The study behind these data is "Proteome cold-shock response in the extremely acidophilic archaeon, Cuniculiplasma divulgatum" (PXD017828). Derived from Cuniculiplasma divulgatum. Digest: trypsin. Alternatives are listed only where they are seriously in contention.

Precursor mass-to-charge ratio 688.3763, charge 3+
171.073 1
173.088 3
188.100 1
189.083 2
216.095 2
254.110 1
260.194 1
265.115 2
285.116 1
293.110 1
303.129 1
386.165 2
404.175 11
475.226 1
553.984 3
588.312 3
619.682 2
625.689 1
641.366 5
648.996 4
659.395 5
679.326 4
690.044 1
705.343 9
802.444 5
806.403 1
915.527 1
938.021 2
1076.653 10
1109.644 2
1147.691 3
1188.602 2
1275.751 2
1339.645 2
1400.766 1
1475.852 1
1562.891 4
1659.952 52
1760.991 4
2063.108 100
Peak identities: 260.194 y2 +IK | 1076.653 y9 | 1147.691 y10 +A | 1275.751 y11 +Q | 1475.852 y13 +SL | 1562.891 y14 +S | 1659.952 y15 +P | 1760.991 y16 +T | 938.021 y17²⁺ +N | 189.083 b2 +ST | 303.129 b3 +N | 404.175 b4 +T | 171.073 b2-H2O | 285.116 b3-H2O | 386.165 b4-H2O | 2063.108 prec
Likeliest peptide: STNTPSSLQAPHIQEIVIK
Conf.: very strong, 99%
Matched intensity: 76%
Cleavages seen: 9 of 18
Protein match: PepT family ABC transporter substrate-binding component (CSP5_1067, A0A1N5UQ54)
Position in protein: 299-317
Measured neutral mass: 2062.107 Da